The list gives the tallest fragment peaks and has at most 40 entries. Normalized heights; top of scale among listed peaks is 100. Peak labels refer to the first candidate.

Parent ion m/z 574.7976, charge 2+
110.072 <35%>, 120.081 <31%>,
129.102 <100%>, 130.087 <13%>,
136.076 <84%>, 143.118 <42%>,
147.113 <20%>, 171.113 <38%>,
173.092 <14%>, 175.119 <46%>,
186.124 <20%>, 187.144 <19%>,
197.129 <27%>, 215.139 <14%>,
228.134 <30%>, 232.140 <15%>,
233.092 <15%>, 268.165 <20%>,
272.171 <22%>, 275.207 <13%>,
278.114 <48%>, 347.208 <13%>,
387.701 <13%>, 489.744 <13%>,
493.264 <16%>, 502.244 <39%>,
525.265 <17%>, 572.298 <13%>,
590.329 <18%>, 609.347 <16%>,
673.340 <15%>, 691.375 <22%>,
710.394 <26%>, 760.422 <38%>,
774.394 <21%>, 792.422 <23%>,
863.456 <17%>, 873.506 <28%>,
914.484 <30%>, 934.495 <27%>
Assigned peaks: 175.12: y1 | 572.30: y4 | 673.34: y5 | 774.39: y6 | 387.70: y6(2+) | 489.74: y8(2+) | 525.27: y9(2+) | 171.11: b2 | 228.13: b3 | 609.35: y5-CH4SO | 710.39: y6-CH4SO | 914.48: y8-CH4SO | 493.26: y9-CH4SO(2+) | 143.12: a2 | 110.07: immonium H | 120.08: immonium F
Peptide candidates:
- VAGFTTHLM(ox)R 99%
Chemical formula: C50H81N15O14S; Theoretical neutral mass: 1147.5808 Da; Share of listed intensity explained: 37%; Backbone bonds with an ion: 7 of 9; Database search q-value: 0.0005; Source protein: 40S ribosomal protein S17 (LOC100846322, I1I4T0); Neutral mass: 1147.581 Da; Order taken from the database: H7-M9

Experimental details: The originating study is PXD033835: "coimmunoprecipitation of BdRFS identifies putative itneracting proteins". Biological source: Brachypodium distachyon. Co-IP eluates run briefly on 12.5% SDS-PAGE, excised as single band, reduced, alkylated, in-gel trypsin digested; nanoLC on C18 PepMap 25 cm, 30 min gradient; Q Exactive HF-X top-15 DDA with HCD. Recorded for this sample: material: leaf; health: healthy; extract: co-immunoprecipitation eluate, in-gel trypsin digest. Protease for the digest: trypsin. The experiment used HCD for fragmentation.